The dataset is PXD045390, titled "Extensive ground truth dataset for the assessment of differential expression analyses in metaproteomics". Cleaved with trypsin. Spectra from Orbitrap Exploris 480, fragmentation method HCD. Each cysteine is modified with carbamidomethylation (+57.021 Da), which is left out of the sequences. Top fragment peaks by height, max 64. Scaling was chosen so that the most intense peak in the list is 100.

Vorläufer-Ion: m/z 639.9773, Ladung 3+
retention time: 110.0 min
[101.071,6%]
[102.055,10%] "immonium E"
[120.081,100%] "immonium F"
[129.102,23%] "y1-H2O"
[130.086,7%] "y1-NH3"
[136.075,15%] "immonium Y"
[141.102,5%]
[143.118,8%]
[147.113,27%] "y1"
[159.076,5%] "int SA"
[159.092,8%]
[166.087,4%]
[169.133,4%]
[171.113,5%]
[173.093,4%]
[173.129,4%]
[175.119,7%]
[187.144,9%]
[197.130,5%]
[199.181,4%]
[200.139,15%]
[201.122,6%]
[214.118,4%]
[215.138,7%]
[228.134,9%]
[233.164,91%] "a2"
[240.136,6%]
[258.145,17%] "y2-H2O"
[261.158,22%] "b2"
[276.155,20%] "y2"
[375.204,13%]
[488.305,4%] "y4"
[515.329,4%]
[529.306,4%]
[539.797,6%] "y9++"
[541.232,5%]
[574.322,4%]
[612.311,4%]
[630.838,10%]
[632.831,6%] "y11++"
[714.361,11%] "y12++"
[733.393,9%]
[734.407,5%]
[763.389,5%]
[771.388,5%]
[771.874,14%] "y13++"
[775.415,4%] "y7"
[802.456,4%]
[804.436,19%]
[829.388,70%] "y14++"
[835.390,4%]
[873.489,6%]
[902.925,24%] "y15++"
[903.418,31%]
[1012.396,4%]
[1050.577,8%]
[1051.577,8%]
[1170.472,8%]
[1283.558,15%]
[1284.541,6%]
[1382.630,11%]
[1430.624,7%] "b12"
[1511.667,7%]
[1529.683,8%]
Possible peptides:
* LFDDYADRFESALVEK	0.99
PTMs: none; Formula: C87H128N20O29; Monoisotopic mass: 1916.9156 Da; Precursor error: -2.9 ppm; Explained intensity: 60%